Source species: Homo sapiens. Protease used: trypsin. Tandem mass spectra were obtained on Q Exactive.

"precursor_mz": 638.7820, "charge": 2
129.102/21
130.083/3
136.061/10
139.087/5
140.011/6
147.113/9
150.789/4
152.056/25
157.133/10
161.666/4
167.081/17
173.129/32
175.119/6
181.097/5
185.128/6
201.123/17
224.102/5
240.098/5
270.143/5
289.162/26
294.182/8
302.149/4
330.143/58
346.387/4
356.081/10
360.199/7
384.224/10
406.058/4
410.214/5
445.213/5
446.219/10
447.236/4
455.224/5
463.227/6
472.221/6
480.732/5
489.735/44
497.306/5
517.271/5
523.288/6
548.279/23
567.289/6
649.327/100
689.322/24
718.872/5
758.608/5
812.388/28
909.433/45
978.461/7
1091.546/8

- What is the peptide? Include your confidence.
  SLS(ph)PYTTSANR
Est. probability: 99%

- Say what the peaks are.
  173.129,a2
175.119,y1
201.123,b2
270.143,b3-H3PO4
289.162,y2
360.199,y3
446.219,y8-H2O(2+)
455.224,y8(2+)
489.735,y9-H3PO4(2+)
548.279,y5
649.327,y6
812.388,y7
909.433,y8
978.461,y9-H3PO4
1091.546,y10-H3PO4

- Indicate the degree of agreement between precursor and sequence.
  By calculation the m/z is 638.7821, which means an error of -0.2 ppm.

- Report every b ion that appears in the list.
  b2.